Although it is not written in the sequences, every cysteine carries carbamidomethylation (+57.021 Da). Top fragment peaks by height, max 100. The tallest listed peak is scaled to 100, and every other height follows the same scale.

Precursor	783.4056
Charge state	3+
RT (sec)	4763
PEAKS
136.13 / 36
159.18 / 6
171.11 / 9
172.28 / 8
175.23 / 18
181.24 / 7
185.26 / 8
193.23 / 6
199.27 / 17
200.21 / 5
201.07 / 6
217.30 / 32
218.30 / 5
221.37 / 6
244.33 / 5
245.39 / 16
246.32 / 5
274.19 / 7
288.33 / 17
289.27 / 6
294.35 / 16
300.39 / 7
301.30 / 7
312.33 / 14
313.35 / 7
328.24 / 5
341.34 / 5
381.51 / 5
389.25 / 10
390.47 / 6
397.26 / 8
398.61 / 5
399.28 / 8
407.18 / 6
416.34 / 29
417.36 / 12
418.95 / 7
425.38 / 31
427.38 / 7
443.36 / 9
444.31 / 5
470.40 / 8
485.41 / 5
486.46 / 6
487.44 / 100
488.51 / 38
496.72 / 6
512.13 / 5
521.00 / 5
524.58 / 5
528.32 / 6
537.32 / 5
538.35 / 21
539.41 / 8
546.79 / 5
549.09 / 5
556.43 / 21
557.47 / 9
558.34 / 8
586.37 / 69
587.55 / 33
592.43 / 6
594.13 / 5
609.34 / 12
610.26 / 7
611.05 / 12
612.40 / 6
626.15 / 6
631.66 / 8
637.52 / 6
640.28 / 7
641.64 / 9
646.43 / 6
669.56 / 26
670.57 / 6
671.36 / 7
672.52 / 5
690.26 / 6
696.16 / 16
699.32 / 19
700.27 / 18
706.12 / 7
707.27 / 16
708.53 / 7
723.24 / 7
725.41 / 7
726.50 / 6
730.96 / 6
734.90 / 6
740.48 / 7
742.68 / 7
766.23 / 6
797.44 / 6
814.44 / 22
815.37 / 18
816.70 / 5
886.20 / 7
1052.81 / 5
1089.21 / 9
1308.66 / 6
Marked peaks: 175.23 is y1 +R | 288.33 is y2 +L | 416.34 is y3 +Q | 487.44 is y4 +A | 586.37 is y5 +V | 814.44 is y7 +DL | 443.36 is b4 | 556.43 is b5 +I | 669.56 is b6 +I | 740.48 is b7 +A | 470.40 is y4-NH3 | 425.38 is b4-H2O | 538.35 is b5-H2O | 217.30 is a2 | 136.13 is imm(Y) | 488.51 is y4 13C | 539.41 is b5-H2O 13C | 557.47 is b5 13C | 587.55 is y5 13C | 670.57 is b6 13C
Assignment: MLPTIIADNAGYDSADLVAQLR picked at isotope +1 90%
Mods: none | Chemical formula: C102H167N27O34S | Calculated mass: 2346.1889 Da | Intensity explained: 47% | Bond coverage: 10 of 21

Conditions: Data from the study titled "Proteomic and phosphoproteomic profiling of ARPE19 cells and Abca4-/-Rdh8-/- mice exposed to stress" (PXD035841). The study's record names Homo sapiens and Mus musculus. Sample details: genotype: Abca4-/-Rdh8-/- double knockout; material: retina. enzyme=trypsin. Fragmentation: HCD; instrument: Orbitrap Fusion Lumos. The fragment scans are low resolution (about ±0.5 m/z).